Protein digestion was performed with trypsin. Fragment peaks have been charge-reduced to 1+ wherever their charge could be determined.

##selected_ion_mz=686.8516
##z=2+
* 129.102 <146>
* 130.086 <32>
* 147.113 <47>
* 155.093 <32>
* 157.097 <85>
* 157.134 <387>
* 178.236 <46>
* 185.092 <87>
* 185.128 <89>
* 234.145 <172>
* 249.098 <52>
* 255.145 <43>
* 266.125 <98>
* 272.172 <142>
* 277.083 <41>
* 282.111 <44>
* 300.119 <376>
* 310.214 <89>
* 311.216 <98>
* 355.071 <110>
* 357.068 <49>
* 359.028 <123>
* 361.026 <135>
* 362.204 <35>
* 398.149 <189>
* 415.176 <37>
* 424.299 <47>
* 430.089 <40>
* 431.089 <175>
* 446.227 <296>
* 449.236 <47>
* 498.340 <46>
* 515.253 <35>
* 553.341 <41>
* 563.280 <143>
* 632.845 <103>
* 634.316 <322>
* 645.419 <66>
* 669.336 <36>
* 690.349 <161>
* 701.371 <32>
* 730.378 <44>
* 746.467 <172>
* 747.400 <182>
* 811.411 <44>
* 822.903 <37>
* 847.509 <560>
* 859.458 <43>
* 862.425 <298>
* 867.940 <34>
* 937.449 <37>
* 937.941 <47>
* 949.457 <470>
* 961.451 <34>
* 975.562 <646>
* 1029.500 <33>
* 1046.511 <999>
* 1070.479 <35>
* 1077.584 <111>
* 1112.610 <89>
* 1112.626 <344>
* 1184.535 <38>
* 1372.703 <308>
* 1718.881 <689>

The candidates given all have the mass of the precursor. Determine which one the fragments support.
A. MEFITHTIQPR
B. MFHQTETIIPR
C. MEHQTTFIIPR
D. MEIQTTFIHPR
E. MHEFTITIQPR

C, MEHQTTFIIPR. Match counts for b and y ions: 2 for A, 2 for B, 8 for C, 2 for D and 3 for E.

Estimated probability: 90%
What each peak is: y2-NH3 at 255.145, y2 at 272.172, b3 at 398.149, y4 at 498.340, y5 at 645.419, y6 at 746.467, y7 at 847.509, y8 at 975.562, y9 at 1112.626, prec at 1372.703